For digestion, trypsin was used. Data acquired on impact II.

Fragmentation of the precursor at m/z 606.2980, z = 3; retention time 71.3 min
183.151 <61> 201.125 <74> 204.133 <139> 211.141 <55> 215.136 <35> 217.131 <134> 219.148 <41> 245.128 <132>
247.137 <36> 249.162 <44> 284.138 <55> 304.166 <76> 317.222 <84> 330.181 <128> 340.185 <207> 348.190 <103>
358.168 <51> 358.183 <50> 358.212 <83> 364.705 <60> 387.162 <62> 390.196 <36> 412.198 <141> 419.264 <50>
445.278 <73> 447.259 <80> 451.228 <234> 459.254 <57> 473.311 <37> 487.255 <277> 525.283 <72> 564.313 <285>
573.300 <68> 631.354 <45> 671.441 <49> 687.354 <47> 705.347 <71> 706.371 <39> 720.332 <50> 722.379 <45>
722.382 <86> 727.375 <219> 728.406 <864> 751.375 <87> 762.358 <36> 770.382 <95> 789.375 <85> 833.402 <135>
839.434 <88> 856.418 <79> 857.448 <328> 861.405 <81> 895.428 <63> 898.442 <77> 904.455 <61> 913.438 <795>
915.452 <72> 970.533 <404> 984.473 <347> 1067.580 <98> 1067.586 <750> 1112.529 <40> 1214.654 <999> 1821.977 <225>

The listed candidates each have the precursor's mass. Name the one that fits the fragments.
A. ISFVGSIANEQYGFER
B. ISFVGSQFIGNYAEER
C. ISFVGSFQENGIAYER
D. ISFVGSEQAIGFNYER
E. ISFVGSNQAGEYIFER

Answer E: ISFVGSNQAGEYIFER.

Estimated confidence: near certain
Annotation:
ion	m/z
b2	201.125
y2	304.166
b3-H2O	330.181
b3	348.190
internal VGSN	358.168
internal GSNQ	387.162
a4	419.264
b4	447.259
y3	451.228
y4	564.313
b6-H2O	573.300
b7-H2O	687.354
b7	705.347
y5	727.375
b8	833.402
y6	856.418
y7-H2O	895.428
b9	904.455
y7	913.438
y8	984.473
y9	1112.529